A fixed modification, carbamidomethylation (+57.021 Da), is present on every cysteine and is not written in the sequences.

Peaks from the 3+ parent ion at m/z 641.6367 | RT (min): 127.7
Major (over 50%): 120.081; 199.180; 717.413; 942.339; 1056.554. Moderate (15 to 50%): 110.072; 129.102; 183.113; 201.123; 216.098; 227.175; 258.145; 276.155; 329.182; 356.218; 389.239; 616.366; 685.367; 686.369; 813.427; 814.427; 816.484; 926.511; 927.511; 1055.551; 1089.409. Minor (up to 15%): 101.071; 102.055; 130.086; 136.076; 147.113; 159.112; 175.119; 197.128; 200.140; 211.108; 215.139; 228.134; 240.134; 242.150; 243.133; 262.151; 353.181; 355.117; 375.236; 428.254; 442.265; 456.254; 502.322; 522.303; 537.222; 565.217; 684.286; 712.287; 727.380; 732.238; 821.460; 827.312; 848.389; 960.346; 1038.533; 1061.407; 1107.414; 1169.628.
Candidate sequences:
1) EVGCHFDDFVTNLIEK [firm, 99%]
Molecular formula: C85H127N21O28S
Calculated monoisotopic mass: 1921.8880 Da
Intensity explained: 51%
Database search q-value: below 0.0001
Protein match: Sterol O-acyltransferase 1 (Soat1, Q61263)
Protein positions: 58-73
Organism: Mus musculus
Order not shown by the fragments: E1-D8
Peak annotations:
120.081	imm(F)
717.413	y6
942.339	b8-H2O
201.123	a2
329.182	int(TNL)
1089.409	b9-H2O
216.098	int(TN)
816.484	y7
276.155	y2
110.072	imm(H)
389.239	y3
616.366	y5
258.145	a3
129.102	y1-H2O
243.133	int(IE)
147.113	y1
960.346	b8
502.322	y4
1107.414	b9
565.217	b5-H2O
215.139	int(IE-CO)
827.312	b7-H2O
211.108	b2-H2O
130.086	y1-NH3
102.055	a1
712.287	b6-H2O
355.117	int(GCH)
200.140	int(NL-CO)
228.134	int(NL)
442.265	int(TNLI)
Probable co-eluting peptide: LLELQYFISR (2+, m/z 641.36): y1 175.119, b2 227.175, y2 262.151, b3 356.218, y3 375.236, y4 522.303, y5 685.367, y6 813.427, y7 926.511, y8 1055.551

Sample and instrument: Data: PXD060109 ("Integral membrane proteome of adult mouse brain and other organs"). Sample from Mus musculus. Experimental condition: genotype: wild type; material: lung; extract: integral membrane fraction (carbonate-extracted); time: adult. Digested with trypsin.